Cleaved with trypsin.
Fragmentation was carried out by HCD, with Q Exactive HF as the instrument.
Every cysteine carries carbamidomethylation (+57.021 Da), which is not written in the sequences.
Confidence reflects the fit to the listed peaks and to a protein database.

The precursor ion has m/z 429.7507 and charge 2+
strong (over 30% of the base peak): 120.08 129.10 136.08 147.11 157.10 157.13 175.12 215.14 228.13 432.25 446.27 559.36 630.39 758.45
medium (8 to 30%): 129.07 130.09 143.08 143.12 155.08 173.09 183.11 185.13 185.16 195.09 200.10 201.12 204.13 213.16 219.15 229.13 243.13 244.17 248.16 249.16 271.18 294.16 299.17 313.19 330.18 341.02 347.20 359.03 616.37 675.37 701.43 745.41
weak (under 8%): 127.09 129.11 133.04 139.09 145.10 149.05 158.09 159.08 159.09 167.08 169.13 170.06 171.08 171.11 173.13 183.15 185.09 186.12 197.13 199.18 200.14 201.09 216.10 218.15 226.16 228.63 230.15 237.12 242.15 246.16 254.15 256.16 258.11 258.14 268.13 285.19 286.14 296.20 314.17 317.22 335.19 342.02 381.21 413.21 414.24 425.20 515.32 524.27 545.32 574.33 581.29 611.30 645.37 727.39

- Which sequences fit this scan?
  IEALPSTK (prob. 99%)

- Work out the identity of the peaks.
  129.10 (y1-H2O), 130.09 (y1-NH3), 147.11 (y1), 215.14 (a2), 230.15 (y2-H2O), 243.13 (b2), 248.16 (y2), 314.17 (b3), 335.19 (y3), 414.24 (y4-H2O), 432.25 (y4), 616.37 (y6), 745.41 (y7)

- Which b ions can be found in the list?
  b2 and b3.